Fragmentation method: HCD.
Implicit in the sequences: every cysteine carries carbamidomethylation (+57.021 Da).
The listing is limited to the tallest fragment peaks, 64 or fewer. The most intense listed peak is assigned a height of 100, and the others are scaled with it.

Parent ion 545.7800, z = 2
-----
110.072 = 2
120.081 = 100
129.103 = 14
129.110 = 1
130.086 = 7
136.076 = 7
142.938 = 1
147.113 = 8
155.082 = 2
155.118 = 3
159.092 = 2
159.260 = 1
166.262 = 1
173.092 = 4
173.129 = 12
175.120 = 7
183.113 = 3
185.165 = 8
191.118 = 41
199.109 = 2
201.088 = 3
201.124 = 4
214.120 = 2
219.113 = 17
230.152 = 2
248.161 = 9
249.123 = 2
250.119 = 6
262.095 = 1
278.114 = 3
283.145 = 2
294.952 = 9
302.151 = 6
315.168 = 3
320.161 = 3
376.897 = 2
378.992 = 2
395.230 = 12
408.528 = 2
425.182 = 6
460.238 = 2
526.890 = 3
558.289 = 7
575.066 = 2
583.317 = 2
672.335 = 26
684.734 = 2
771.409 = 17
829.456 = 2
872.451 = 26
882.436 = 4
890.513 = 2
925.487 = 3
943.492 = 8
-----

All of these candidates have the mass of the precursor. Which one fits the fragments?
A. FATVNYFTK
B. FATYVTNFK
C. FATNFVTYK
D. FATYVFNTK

FATVNYFTK, choice A. Counting the matched b and y ions gives 10 for A, 6 for B, 6 for C and 7 for D.

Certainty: very strong, 99%
Peak identities:
120.081	imm F
129.103	y1-H2O
130.086	y1-NH3
136.076	imm Y
147.113	y1
155.082	AT-H2O internal
173.092	AT internal
173.129	TV-CO internal
183.113	TV-H2O internal
191.118	a2
201.124	TV internal
214.120	VN internal
219.113	b2
230.152	y2-H2O
248.161	y2
249.123	FT internal
250.119	NY-CO internal
278.114	NY internal
302.151	b3-H2O
315.168	TVN internal
320.161	b3
395.230	y3
425.182	NYF internal
558.289	y4
672.335	y5
771.409	y6
872.451	y7
925.487	y8-H2O
943.492	y8